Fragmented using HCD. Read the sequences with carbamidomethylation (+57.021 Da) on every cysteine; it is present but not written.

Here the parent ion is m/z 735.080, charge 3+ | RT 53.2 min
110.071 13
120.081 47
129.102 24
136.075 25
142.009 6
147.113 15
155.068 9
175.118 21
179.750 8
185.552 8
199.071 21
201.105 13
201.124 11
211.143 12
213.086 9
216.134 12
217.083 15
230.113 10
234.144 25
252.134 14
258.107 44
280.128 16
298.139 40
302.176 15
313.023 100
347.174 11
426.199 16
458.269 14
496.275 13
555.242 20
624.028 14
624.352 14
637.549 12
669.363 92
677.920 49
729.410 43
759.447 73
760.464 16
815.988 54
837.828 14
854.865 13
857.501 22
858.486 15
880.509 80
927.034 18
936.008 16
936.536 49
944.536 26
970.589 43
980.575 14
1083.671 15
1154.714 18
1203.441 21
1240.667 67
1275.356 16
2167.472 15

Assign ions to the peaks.
880.509 (y16^2+), 759.447 (y14^2+), 815.988 (y15^2+), 677.920 (y13^2+), 258.107 (internal-QE), 729.410 (y7), 970.589 (y9), 298.139 (b3-H2O), 944.536 (y17^2+), 136.075 (Imm-Y), 234.144 (y2), 129.102 (y1-H2O), 857.501 (y8), 199.071 (b2-H2O), 555.242 (b5-H2O), 1154.714 (y11), 426.199 (b4-H2O), 1083.671 (y10), 217.083 (b2), 147.113 (y1), 496.275 (internal-PDAVI), 216.134 (y2-H2O), 201.124 (internal-SI), 230.113 (internal-QE-CO), 213.086 (internal-PD)

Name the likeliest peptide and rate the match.
ESVQELYSIAIIKPDAVISK
P(correct): 99%
Competing matches: none close

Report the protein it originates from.
Thioredoxin domain-containing protein 3 (NME8, Q8N427), residues 149 to 168.